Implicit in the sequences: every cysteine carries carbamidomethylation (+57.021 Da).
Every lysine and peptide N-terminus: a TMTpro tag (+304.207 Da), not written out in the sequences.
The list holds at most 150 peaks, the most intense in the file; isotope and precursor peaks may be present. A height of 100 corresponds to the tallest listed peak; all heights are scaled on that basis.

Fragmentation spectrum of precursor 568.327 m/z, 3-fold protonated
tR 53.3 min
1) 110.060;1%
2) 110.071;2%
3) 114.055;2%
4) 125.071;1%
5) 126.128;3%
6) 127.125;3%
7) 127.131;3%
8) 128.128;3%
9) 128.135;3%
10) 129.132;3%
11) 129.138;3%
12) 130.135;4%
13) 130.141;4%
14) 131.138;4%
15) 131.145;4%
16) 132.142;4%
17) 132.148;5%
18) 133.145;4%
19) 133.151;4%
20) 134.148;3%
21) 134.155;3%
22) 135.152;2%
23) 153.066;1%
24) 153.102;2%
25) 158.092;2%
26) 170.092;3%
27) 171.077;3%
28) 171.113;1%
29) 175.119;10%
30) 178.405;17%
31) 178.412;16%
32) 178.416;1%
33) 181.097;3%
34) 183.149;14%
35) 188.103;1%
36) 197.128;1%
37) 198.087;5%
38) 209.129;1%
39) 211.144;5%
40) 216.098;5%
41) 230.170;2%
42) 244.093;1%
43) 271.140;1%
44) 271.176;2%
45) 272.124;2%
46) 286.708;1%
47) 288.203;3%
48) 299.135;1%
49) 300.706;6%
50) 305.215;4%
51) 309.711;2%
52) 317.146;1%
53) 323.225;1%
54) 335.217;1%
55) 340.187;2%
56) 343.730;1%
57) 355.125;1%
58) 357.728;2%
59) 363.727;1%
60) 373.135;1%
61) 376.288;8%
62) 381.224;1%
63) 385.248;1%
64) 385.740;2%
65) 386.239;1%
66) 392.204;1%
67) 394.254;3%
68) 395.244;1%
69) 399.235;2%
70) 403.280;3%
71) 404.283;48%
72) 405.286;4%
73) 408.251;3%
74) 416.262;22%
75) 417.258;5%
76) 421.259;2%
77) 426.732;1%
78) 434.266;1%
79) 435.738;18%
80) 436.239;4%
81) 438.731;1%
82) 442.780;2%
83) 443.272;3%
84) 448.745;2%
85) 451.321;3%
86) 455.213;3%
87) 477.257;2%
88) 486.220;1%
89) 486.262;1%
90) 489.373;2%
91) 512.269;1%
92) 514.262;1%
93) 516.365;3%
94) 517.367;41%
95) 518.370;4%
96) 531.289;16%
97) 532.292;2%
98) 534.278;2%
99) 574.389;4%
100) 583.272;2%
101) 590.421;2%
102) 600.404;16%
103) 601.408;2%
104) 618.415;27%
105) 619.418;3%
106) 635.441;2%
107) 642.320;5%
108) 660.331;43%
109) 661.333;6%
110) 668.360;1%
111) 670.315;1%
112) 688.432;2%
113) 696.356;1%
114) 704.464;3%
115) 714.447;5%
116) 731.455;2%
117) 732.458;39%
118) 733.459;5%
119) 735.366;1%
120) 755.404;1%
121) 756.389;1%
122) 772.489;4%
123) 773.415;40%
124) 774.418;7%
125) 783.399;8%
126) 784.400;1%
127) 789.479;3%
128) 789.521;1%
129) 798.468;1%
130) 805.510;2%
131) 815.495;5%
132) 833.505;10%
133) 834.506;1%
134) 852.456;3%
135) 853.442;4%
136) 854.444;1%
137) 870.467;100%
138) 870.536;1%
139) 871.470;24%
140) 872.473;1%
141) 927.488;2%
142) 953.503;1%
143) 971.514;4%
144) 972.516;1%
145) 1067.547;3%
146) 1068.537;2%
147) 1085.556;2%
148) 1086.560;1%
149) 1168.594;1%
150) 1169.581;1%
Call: VLTNTPLEDQLR (prob. 99%)
PTMs: only the fixed ones
Formula: C68[13C]7H128N18[15N]2O24
Theoretical neutral mass: 1701.9586 Da
Intensity explained: 82%
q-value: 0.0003
Species: Homo sapiens
Termini: one end was not made by the enzyme
Residues whose order the peaks leave open: none
Fragment ions: y7 870.467, b1 404.283, y5 660.331, b2 517.367, y6 773.415, b4 732.458, b3 618.415, y7 M+1 871.470, y3 416.262, y7(2+) 435.738, b3-H2O 600.404, y4 531.289, PL-CO internal 183.149, b5 833.505, y1 175.119, a1 376.288, y6 M+1 774.418, y5 M+1 661.333, TN internal 216.098, b4 M+1 733.459, PL internal 211.144, b4-H2O 714.447, b5-H2O 815.495, TN-H2O internal 198.087, y5-H2O 642.320, tag reporter 132.148, tag reporter 131.138, b2 M+1 518.370, tag reporter 132.142, whole tag 305.215, tag reporter 130.141, y7-NH3 853.442, y8 971.514, y7(2+) M+1 436.239, tag reporter 131.145, b1 M+1 405.286, tag reporter 133.145, tag reporter 130.135, tag reporter 133.151, tag reporter 128.128, tag reporter 129.132, tag reporter 134.148, a4 704.464, y9-H2O 1067.547, tag reporter 127.131, tag reporter 128.135, b3 M+1 619.418, tag reporter 126.128, tag reporter 134.155, tag reporter 127.125, PLED internal 455.213, y7-H2O 852.456, tag reporter 129.138, y2 288.203, PLE internal 340.187, y3-NH3 399.235, y9 1085.556, a5 805.510, y1-NH3 158.092, y8-H2O(2+) 477.257, tag reporter 135.152, b3-H2O M+1 601.408, y4 M+1 532.292, y9-H2O(2+) 534.278, PLEDQ internal 583.272, a2 489.373, a3 590.421, y9-NH3 1068.537, y2-NH3 271.176, y4-NH3 514.262, TN-CO internal 188.103, EDQ-H2O internal 355.125, y8 M+1 972.516, EDQ internal 373.135, b5 M+1 834.506, y6-NH3 756.389, DQ internal 244.093, LEDQ internal 486.220, PLEDQL internal 696.356, y10-H2O 1168.594, TNT internal 317.146, y9 M+1 1086.560, y7-H2O(2+) 426.732, y10-NH3 1169.581, y7-NH3 M+1 854.444, y8(2+) 486.262, y7 M+2 872.473, y6-H2O 755.404, y8-H2O 953.503, TNT-H2O internal 299.135

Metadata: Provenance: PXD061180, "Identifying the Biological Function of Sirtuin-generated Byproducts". The sample analysed here came from Homo sapiens. Sample conditions: strain: HCT116; material: cell lysate; extract: soluble fraction after 48-58 °C heat gradient; multiplexed treatments: water control, O-acetyl-ADP-ribose, ADP-ribose, nicotinamide, NAD, AMP (1 mM each). The sample was digested using trypsin. Instrument: Orbitrap Fusion Lumos; fragmentation: HCD.